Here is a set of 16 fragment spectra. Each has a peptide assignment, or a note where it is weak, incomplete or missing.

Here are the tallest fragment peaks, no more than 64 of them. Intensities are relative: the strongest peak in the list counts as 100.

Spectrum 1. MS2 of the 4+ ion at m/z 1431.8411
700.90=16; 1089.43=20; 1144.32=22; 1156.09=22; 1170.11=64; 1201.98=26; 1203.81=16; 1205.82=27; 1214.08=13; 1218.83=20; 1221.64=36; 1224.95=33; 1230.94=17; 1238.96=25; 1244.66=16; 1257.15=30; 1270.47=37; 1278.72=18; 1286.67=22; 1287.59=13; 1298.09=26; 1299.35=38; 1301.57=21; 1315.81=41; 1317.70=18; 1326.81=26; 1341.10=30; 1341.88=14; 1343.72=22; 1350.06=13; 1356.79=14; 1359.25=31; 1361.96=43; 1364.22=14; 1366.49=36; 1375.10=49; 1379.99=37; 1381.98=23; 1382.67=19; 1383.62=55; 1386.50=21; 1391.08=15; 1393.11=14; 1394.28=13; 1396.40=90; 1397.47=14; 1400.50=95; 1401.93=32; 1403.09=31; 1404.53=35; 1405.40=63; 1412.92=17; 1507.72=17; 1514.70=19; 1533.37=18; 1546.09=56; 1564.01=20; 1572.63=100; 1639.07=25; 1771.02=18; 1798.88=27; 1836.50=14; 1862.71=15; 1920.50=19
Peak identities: none made
Suggested sequence: unassigned

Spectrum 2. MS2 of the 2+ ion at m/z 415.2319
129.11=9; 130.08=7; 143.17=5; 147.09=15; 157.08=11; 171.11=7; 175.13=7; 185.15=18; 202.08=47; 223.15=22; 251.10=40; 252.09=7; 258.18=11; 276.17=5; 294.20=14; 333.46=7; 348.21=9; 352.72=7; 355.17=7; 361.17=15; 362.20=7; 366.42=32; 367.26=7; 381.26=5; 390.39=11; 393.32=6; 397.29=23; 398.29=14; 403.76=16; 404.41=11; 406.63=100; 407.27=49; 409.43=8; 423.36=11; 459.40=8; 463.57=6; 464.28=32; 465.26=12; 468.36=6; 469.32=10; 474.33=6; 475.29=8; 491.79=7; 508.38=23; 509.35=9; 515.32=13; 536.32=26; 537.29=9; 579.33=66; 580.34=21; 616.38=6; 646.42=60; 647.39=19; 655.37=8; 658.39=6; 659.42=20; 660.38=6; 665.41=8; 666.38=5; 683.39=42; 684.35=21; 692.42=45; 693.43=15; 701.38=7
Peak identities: none made
Suggested sequence: no reliable match

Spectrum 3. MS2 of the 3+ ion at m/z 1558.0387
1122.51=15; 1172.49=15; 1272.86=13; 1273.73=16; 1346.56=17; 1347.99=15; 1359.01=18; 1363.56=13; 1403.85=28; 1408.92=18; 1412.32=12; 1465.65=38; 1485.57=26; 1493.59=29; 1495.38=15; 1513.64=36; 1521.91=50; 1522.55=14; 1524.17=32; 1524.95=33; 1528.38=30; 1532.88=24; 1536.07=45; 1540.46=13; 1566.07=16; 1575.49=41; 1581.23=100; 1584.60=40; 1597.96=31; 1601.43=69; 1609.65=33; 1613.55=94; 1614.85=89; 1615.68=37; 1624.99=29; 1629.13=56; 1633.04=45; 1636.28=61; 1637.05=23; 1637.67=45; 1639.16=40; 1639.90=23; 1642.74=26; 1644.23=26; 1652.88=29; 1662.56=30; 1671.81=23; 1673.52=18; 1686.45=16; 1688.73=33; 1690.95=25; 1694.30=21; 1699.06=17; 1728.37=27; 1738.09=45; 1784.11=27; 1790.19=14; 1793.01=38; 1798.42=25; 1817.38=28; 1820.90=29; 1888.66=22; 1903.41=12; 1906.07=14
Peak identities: none made
Suggested sequence: unassigned

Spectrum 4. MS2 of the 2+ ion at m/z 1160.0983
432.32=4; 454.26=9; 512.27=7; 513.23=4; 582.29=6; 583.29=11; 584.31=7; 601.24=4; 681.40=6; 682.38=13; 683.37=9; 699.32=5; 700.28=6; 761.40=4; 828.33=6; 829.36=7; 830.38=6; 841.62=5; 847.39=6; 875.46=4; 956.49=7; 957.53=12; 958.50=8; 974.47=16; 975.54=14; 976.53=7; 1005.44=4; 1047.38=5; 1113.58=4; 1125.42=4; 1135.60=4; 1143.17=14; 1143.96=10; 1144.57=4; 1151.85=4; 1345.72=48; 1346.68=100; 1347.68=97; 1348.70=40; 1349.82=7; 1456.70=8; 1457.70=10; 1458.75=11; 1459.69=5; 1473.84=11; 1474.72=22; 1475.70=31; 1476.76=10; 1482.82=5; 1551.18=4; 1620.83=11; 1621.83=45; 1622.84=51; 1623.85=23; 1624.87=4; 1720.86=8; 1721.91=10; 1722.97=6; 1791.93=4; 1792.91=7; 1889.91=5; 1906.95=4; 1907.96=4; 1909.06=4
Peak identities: [(432.32, "y4"), (761.40, "y7 +DTI"), (1005.44, "y9 +MI"), (1345.72, "y12 +PNE"), (1473.84, "y13 +Q"), (1620.83, "y14 +F"), (699.32, "b7"), (974.47, "b9 +FQ"), (1456.70, "y13-NH3"), (512.27, "b5-NH3"), (582.29, "b6-H2O"), (583.29, "b6-NH3"), (681.40, "b7-H2O"), (682.38, "b7-NH3"), (828.33, "b8-H2O"), (829.36, "b8-NH3"), (956.49, "b9-H2O"), (957.53, "b9-NH3"), (958.50, "b9-NH3 isotope")]
Suggested sequence: QVSVDAVFQPNEMIDTIAITK
Reliability: 90%
Competing matches: none found
Modified residues: none; Monoisotopic mass: 2318.1828 Da

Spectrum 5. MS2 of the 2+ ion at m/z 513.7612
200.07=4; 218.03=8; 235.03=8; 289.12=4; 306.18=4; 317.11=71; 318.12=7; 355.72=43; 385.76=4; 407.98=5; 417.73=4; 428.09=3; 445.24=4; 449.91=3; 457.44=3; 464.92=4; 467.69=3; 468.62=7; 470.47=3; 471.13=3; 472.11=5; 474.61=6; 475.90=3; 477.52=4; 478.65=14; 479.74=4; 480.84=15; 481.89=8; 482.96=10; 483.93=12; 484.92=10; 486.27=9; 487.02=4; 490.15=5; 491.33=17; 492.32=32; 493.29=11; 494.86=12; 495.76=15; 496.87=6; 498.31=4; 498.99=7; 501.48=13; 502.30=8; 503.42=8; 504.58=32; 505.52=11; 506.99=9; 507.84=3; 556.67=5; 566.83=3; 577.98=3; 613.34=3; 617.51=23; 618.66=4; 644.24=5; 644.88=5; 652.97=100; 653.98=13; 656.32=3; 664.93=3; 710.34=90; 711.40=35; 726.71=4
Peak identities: [(445.24, "y4"), (613.34, "y6 +PA"), (710.34, "y7 +P"), (355.72, "y7++"), (218.03, "b2 +C[+57.0215]G"), (317.11, "b3 +V"), (200.07, "b2-H2O"), (289.12, "a3"), (504.58, "p-H2O++"), (711.40, "y7 isotope")]
Suggested sequence: C[+57.0215]GVPPAAAQR
Reliability: 50%
Competing matches: none found

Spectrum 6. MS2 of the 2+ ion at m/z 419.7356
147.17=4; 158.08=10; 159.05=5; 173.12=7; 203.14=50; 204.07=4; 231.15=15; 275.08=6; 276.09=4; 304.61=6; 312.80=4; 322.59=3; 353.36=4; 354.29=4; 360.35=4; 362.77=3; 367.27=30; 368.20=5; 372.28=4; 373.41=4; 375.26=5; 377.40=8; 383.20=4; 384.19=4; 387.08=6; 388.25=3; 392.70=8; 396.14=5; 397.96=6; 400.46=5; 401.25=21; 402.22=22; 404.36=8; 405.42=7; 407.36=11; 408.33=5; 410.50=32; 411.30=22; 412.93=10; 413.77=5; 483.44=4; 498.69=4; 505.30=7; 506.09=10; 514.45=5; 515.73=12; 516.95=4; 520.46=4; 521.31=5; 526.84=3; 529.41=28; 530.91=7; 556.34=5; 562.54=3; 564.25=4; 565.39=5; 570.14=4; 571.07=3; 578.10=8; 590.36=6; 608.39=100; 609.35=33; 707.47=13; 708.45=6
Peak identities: [(147.17, "y1 +K"), (375.26, "y5"), (407.36, "b3 +LRH"), (521.31, "b5 +GG"), (578.10, "b6 +G"), (410.50, "p-H2O++")]
Suggested sequence: LRHGGGGGK
Reliability: 85%
Competing matches: none found
Modified residues: none; Monoisotopic mass: 837.4569 Da

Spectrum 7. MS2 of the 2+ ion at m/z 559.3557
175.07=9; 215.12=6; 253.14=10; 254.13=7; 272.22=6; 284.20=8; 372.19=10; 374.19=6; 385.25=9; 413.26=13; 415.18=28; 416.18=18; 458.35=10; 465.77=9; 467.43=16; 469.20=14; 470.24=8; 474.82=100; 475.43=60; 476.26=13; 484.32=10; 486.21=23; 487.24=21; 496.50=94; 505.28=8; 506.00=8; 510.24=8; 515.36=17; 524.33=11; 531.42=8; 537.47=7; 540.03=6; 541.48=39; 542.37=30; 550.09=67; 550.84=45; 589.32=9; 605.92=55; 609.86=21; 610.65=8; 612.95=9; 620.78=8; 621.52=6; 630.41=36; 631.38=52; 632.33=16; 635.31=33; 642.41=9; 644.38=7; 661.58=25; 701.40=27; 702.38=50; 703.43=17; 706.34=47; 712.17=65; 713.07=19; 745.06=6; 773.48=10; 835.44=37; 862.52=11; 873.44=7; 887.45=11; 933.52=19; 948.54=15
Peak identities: none made
Suggested sequence: unknown

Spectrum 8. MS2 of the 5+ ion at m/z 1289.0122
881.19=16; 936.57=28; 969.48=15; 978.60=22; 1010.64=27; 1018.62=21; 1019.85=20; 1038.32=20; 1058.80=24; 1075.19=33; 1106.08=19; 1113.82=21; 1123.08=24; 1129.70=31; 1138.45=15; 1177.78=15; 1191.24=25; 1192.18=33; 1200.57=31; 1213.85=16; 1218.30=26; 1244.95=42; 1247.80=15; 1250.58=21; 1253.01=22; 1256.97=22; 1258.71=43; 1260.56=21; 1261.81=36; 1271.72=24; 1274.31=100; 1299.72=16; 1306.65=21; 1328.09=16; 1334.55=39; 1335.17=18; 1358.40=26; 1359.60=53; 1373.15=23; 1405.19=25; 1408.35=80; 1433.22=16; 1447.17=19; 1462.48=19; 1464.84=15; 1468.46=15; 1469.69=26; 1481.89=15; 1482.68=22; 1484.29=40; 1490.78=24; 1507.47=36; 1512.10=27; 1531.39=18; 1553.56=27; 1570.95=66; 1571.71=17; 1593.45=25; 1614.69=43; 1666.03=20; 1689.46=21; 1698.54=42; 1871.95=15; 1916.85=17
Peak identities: none made
Suggested sequence: no reliable match

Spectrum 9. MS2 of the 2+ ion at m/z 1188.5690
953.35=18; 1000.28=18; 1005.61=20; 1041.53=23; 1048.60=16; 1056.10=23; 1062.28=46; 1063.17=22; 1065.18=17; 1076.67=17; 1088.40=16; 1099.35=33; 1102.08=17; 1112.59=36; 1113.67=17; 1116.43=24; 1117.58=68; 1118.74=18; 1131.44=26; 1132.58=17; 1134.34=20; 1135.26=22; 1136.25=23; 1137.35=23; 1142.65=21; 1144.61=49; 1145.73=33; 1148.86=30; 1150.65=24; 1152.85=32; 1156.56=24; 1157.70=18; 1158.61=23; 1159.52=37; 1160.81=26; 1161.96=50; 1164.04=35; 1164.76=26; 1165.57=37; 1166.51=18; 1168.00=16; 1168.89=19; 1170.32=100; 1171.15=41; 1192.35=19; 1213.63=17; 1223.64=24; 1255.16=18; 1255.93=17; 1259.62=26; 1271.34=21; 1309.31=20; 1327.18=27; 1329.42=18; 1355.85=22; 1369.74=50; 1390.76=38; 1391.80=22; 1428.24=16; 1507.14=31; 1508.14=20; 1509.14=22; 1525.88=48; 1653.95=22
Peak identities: none made
Suggested sequence: unknown

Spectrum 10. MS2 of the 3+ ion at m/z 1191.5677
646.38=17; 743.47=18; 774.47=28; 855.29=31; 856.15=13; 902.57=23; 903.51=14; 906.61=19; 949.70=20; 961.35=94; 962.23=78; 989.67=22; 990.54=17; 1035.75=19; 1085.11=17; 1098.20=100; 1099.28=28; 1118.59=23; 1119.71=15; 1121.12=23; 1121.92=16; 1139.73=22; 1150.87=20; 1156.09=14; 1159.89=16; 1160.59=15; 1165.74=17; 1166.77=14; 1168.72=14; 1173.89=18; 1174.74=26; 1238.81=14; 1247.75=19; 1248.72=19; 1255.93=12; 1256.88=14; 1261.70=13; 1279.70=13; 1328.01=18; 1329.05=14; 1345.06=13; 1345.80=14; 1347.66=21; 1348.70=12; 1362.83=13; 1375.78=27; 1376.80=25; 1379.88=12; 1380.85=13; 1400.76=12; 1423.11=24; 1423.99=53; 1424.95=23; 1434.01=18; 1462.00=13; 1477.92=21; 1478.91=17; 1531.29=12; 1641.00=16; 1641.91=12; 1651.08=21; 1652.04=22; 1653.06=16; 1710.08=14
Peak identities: [(646.38, "y6"), (774.47, "y8 +GA"), (902.57, "y10 +GA"), (989.67, "y11 +S"), (1118.59, "y12 +E"), (1247.75, "y13 +E"), (1375.78, "y15 +GA"), (1159.89, "y25++"), (1379.88, "b16-H2O"), (1380.85, "y31++ or b16-NH3"), (903.51, "y10 isotope"), (990.54, "y11 isotope"), (1119.71, "y12 isotope"), (1248.72, "y13 isotope"), (1376.80, "y15 isotope")]
Suggested sequence: LTIAQQSASAAAAAAAEAAEAEAEGAEESGAGAGEEIAK
Reliability: 60%
Competing matches: none found

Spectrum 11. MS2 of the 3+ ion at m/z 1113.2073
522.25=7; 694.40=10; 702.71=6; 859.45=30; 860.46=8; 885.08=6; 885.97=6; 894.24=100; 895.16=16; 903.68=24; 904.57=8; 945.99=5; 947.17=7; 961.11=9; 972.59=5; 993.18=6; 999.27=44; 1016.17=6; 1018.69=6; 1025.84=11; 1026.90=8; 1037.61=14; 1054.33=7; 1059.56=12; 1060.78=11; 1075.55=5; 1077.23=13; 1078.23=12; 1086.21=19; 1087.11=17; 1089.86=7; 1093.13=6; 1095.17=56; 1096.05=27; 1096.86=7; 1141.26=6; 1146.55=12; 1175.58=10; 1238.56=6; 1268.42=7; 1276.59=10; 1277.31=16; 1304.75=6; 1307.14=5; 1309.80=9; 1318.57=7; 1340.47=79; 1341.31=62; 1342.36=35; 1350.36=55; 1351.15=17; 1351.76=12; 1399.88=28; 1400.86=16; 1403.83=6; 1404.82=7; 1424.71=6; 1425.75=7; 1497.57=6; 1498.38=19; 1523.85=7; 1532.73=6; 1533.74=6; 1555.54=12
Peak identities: [(859.45, "y8"), (972.59, "y9 +I"), (1059.56, "y10 +S"), (1146.55, "y11 +S"), (1309.80, "y12 +Y"), (1424.71, "y13 +D"), (1523.85, "y14 +V"), (903.68, "y17++ +PGK"), (961.11, "y18++ +D"), (1025.84, "y19++ +E"), (1089.86, "y20++ +Q"), (1276.59, "y23++ +NM[+15.9949]L"), (1350.36, "y24++ +F"), (1399.88, "y25++ +V"), (999.27, "y27+++ +PV"), (1555.54, "y28++ +D"), (1037.61, "y28+++"), (1532.73, "b13"), (522.25, "b5-H2O"), (860.46, "y8 isotope"), (1533.74, "b13 isotope")]
Suggested sequence: EVDPVVFNM[+15.9949]LQEDPGKVDYSSIGGLSEQIR
Reliability: 90%
Competing matches: none found
Modified residues: oxidation on M9; Monoisotopic mass: 3336.6184 Da

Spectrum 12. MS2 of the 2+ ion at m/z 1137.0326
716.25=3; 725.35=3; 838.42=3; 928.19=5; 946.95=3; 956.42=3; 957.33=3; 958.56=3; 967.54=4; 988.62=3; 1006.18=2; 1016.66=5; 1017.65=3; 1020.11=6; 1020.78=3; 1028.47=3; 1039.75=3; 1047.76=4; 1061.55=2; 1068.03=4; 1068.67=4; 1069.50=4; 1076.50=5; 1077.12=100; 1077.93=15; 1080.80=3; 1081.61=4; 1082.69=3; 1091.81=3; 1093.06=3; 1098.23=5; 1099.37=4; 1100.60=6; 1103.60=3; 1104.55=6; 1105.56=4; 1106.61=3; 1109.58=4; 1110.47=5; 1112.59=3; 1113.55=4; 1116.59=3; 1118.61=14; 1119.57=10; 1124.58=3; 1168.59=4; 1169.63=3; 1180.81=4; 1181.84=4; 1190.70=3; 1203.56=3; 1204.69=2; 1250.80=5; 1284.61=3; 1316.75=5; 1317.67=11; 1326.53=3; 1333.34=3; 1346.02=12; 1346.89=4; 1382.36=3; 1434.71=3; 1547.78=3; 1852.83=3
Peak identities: none made
Suggested sequence: no confident match

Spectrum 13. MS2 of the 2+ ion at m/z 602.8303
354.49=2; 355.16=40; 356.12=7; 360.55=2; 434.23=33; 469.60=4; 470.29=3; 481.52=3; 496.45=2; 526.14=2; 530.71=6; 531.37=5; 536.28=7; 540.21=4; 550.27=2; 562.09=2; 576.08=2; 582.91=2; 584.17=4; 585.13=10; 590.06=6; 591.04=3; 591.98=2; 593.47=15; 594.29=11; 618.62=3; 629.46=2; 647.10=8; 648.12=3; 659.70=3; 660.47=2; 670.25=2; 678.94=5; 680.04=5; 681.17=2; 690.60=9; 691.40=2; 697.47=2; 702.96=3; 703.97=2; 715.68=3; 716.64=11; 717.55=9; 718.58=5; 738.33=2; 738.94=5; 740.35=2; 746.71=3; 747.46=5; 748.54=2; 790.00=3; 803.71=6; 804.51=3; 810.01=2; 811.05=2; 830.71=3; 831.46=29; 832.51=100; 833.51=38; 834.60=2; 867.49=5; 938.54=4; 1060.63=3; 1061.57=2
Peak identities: none made
Suggested sequence: unassigned

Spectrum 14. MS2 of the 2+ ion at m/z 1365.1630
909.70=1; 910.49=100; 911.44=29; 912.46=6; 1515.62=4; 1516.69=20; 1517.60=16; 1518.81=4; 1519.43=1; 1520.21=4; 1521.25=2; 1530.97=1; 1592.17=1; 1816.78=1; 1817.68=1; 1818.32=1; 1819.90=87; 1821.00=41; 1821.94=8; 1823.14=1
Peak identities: none made
Suggested sequence: unidentified

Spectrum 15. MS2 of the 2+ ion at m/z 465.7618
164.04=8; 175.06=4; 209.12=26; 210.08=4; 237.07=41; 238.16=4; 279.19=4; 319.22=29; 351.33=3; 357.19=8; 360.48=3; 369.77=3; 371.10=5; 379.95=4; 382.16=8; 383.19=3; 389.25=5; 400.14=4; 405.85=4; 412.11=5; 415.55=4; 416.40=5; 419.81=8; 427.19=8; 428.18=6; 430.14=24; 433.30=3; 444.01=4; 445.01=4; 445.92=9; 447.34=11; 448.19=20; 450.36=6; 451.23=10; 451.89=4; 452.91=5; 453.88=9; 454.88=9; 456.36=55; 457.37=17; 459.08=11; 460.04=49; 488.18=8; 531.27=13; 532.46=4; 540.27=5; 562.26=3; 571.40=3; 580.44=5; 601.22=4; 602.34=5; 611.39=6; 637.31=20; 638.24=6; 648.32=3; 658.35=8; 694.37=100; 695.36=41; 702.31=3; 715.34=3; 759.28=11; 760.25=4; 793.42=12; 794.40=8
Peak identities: [(175.06, "y1 +R"), (531.27, "y5"), (694.37, "y6 +Y"), (793.42, "y7 +V"), (237.07, "b2 +HV"), (400.14, "b3 +Y"), (382.16, "b3-H2O"), (209.12, "a2"), (456.36, "p-H2O++"), (532.46, "y5 isotope"), (695.36, "y6 isotope"), (794.40, "y7 isotope")]
Suggested sequence: HVYGLVSR
Reliability: 70%
Competing matches: none found

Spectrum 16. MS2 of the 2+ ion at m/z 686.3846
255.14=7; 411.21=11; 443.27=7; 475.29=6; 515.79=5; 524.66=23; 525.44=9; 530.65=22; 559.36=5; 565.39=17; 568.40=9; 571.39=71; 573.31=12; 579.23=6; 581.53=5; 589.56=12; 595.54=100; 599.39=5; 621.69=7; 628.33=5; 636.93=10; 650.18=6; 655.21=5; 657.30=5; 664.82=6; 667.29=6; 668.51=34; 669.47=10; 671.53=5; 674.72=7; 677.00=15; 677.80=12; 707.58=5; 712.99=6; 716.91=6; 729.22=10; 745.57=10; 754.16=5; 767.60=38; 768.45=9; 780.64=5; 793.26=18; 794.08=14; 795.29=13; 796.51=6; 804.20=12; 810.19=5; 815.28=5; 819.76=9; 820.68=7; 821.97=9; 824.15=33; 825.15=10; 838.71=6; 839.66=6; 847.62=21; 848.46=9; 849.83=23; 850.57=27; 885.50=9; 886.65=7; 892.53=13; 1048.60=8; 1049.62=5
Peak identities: [(1048.60, "y8"), (568.40, "y9++ +S"), (411.21, "b4"), (1049.62, "y8 isotope")]
Suggested sequence: HVSSLLWRAFR
Reliability: 70%
Competing matches: none found

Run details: Source species: Chlamydomonas reinhardtii. Protein digestion was performed with trypsin. MS2 resolution: low (0.5 m/z tolerance).